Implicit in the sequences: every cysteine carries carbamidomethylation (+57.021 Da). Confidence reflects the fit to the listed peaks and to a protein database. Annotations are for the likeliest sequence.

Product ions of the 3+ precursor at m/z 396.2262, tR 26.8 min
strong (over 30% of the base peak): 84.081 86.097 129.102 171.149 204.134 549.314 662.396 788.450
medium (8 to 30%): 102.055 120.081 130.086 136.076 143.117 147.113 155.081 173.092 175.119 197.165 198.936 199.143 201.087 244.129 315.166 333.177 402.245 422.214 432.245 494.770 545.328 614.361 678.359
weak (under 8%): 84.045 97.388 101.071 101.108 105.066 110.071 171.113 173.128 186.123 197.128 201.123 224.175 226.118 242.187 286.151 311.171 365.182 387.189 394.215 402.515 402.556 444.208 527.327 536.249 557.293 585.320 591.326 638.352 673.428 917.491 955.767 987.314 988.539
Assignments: 84.045 E-18 immonium | 84.081 K-17 immonium | 86.097 L/I immonium | 101.108 K immonium | 102.055 E immonium | 129.102 y1-18 | 130.086 y1-17 | 147.113 y1 | 171.149 a2 | 186.123 y2-18 | 199.143 b2 | 204.134 y2 | 242.187 a3 | 315.166 y3-18 | 333.177 y3 | 432.245 y4 | 444.208 internal AEDK | 494.770 y9^2 | 545.328 y5 | 673.428 y6 | 788.450 y7 | 917.491 y8 | 988.539 y9
Candidate sequences:
  VVAEDKIVEGK [confident, 99%]
Elemental formula: C52H91N13O18
Monoisotopic mass: 1185.6605 Da
Explained intensity: 55%
Bonds covered: 9 of 10
Neutral mass: 1185.657 Da
Order taken from the database: none

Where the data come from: Sampled organism(s): Schistosoma mansoni. Conditions of this sample: material: esophageal fragment of adult worm; time: adult, 45 days after mouse infection. For digestion, trypsin was used. Spectrometer: Q Exactive HF.